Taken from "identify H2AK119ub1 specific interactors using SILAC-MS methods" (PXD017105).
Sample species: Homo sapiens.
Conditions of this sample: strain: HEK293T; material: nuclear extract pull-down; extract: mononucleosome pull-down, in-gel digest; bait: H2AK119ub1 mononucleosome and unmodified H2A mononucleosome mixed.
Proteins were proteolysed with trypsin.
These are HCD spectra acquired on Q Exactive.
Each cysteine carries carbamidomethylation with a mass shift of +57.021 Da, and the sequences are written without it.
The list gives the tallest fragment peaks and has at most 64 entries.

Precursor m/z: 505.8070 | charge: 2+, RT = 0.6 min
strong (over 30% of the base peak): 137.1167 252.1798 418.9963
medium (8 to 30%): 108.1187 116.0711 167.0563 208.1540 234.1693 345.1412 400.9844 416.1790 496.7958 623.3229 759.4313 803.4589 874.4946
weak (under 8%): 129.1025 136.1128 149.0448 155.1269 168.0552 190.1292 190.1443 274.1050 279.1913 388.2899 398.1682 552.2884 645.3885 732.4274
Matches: {"K[Label:13C(6)15N(2)]AASGEAK[Label:13C(6)15N(2)]PK[Label:13C(6)15N(2)]": "99%"}
Modifications: a heavy SILAC label on K1, a heavy SILAC label on K8 and a heavy SILAC label on K10; Calculated monoisotopic mass: 1009.5982 Da; Matched intensity: 69%; Bond coverage: 8 of 9; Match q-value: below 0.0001; Stretches of unproven order: G5-E6
Labelled peaks:
155.1269: y1
252.1798: y2
388.2899: y3
645.3885: y6
732.4274: y7
803.4589: y8
874.4946: y9
208.1540: b2
279.1913: b3
552.2884: b6
623.3229: b7
759.4313: b8
137.1167: y1-H2O
234.1693: y2-H2O
190.1443: b2-H2O
496.7958: precursor-H2O²⁺
274.1050: int(SGE)
345.1412: int(ASGE)